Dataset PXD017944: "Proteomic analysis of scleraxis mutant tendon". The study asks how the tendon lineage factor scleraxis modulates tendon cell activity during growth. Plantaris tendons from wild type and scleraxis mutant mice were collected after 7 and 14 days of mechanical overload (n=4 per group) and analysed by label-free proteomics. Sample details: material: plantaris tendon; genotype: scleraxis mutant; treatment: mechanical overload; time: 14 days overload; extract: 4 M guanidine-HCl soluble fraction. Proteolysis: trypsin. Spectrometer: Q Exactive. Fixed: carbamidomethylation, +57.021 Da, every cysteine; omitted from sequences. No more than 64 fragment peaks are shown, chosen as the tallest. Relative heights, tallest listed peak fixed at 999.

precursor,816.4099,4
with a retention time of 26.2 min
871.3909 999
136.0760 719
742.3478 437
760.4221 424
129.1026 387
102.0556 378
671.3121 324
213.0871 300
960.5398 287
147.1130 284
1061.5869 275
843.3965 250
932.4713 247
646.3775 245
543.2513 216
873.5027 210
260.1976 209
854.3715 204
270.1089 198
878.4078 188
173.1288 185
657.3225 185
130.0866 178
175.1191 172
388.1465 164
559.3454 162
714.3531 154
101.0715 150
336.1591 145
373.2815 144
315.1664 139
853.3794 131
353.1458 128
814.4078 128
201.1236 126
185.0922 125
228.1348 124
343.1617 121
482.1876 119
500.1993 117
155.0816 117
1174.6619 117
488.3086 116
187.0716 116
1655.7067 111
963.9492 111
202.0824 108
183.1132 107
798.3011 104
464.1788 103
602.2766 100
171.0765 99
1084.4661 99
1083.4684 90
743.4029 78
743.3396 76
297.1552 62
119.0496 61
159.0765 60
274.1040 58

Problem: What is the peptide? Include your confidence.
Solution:
- QREEQAEPDGTEVADKAAYLTSLNSADLLK (prob. 0.99)

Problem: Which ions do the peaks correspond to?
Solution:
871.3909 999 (b7)
136.0760 719 (immonium Y)
742.3478 437 (b6)
760.4221 424 (y7)
129.1026 387 (y1-H2O)
102.0556 378 (immonium E)
671.3121 324 (b5)
213.0871 300 (int PD)
960.5398 287 (y9)
147.1130 284 (y1)
1061.5869 275 (y10)
843.3965 250 (a7)
932.4713 247 (n/a)
646.3775 245 (y6)
543.2513 216 (b4)
873.5027 210 (y8)
260.1976 209 (y2)
854.3715 204 (b7-NH3)
270.1089 198 (int PDG)
878.4078 188 (n/a)
173.1288 185 (int SL-CO)
657.3225 185 (n/a)
130.0866 178 (y1-NH3)
175.1191 172 (n/a)
388.1465 164 (int NSAD)
559.3454 162 (y5)
714.3531 154 (a6)
101.0715 150 (a1)
336.1591 145 (b5²⁺)
373.2815 144 (y3)
315.1664 139 (int ADK)
853.3794 131 (b7-H2O)
353.1458 128 (n/a)
814.4078 128 (n/a)
201.1236 126 (int SL)
185.0922 125 (int PD-CO)
228.1348 124 (int LN)
343.1617 121 (n/a)
482.1876 119 (n/a)
500.1993 117 (int PDGTE)
155.0816 117 (n/a)
1174.6619 117 (y11)
488.3086 116 (y4)
187.0716 116 (int AD)
1655.7067 111 (b15)
963.9492 111 (n/a)
202.0824 108 (int NS)
183.1132 107 (int SL-H2O)
798.3011 104 (n/a)
464.1788 103 (n/a)
602.2766 100 (n/a)
171.0765 99 (n/a)
1084.4661 99 (b9 iso1)
1083.4684 90 (b9)
743.4029 78 (n/a)
743.3396 76 (n/a)
297.1552 62 (n/a)
119.0496 61 (n/a)
159.0765 60 (int GT)
274.1040 58 (int DGT)

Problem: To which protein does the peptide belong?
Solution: Myosin-4 (Myh4, Q5SX39), residues 371 to 400.

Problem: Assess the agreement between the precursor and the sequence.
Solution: The expected m/z is 816.4073, making the error +3.2 ppm.

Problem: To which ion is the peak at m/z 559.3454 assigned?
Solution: The m/z 559.3454 peak is y5, meaning the last 5 residues (ADLLK), charge 1+.

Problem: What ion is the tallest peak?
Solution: The peak at m/z 871.3909 is b7: the first 7 residues (QREEQAE), charge 1+.